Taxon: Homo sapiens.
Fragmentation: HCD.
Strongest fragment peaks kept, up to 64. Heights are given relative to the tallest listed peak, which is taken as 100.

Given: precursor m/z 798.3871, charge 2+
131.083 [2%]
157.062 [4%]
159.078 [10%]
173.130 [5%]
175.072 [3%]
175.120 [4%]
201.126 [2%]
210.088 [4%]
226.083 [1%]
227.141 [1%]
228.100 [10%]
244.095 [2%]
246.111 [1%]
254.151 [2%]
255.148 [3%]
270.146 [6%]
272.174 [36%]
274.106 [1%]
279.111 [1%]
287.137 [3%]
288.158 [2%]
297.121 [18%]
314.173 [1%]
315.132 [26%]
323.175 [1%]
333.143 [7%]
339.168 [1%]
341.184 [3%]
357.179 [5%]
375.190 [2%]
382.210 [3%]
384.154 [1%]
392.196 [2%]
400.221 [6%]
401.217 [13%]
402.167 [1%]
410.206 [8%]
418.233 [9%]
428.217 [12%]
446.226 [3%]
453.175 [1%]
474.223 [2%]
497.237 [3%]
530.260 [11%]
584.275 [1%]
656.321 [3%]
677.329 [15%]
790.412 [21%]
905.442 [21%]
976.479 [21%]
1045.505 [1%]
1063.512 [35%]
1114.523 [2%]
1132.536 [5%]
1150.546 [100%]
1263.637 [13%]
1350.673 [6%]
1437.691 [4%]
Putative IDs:
1) ASSSISSADLFEEPR [high]
Formula: C67H106N18O27 | Precursor error: +7.6 ppm | Matched intensity: 84% | Backbone bonds with an ion: 13 of 14 | Organism: Homo sapiens | Observed mass: 1594.760 Da
Marked peaks:
131.083 a2
157.062 internal SS-H2O
159.078 b2
173.130 internal SI-CO
175.072 internal SS
175.120 y1
201.126 internal SI
228.100 b3-H2O
246.111 b3
255.148 y2-NH3
270.146 internal SSI-H2O
272.174 y2
274.106 internal SAD
288.158 internal SSI
315.132 b4-H2O
333.143 b4
375.190 internal SSSI
401.217 y3
418.233 a5
428.217 b5-H2O
446.226 b5
530.260 y4
677.329 y5
790.412 y6
905.442 y7
976.479 y8
1045.505 y9-H2O
1063.512 y9
1132.536 y10-H2O
1150.546 y10
1263.637 y11
1350.673 y12
1437.691 y13